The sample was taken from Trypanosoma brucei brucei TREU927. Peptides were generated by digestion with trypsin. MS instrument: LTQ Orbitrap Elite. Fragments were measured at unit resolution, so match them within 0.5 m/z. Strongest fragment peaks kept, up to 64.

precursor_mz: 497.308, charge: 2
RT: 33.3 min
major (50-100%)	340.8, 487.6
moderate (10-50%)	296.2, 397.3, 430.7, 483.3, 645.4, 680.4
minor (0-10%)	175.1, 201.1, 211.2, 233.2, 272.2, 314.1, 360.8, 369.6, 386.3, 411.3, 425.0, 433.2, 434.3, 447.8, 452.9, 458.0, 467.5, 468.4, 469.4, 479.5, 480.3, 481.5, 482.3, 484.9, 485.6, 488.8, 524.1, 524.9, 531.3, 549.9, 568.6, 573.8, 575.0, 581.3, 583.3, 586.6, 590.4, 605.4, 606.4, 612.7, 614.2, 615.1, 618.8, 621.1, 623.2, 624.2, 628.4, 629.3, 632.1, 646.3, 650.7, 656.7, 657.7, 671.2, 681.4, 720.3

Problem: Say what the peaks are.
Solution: y1 at 175.1, y2 at 272.2, y5 at 583.3, y6 at 680.4, y6 2+ at 340.8, y7 2+ at 397.3, b2 at 201.1, b4 at 411.3, b3-H2O at 296.2, y6 M+1 at 681.4

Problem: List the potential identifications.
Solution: LSLPPTLPR - fairly high, 95%

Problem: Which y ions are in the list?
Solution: y1, y2, y5, y6 and y7.